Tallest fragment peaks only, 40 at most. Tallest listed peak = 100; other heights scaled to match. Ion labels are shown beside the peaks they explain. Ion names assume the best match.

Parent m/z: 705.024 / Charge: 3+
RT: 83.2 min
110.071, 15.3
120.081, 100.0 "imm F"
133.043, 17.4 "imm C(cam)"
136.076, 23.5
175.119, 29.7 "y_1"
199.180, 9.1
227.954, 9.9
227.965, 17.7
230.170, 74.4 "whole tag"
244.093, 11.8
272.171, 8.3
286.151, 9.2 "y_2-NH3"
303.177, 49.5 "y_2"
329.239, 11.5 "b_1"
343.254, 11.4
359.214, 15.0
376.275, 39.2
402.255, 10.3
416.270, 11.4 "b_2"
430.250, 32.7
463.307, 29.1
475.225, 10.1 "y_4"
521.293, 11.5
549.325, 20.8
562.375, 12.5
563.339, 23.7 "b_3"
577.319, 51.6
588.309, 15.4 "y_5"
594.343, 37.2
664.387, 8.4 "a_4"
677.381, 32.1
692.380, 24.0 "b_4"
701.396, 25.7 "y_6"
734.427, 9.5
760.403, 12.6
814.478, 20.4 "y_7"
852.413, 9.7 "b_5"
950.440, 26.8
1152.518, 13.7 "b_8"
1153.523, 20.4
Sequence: [TMT6plex]-VSFEC[Carbamidomethyl]NEGFILIGDQR
Est. probability: 99%
Mods: a TMT 6/10/11-plex tag on the N-terminus and carbamidomethylation on C5
Formula: C90[13C]4H146N23[15N]O29S
Calculated monoisotopic mass: 2112.0513 Da
Matched intensity: 49%
Backbone bonds with an ion: 12 of 15
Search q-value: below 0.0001
From protein: Protein mesh (mesh, Q0KHY3)
Organism: Drosophila melanogaster
Measured neutral mass: 2112.050 Da

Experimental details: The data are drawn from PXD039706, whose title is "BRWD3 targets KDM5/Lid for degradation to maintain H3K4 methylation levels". Derived from Drosophila melanogaster. The sample: material: embryos; time: 18-24 h after egg laying; extract: anti-HA immunoprecipitation; mixed conditions: BRWD3-HA IP and Oregon-R control IP, 3 replicates each. The enzyme used for digestion was trypsin. For these measurements the instrument was Orbitrap Fusion and fragmentation was done by HCD.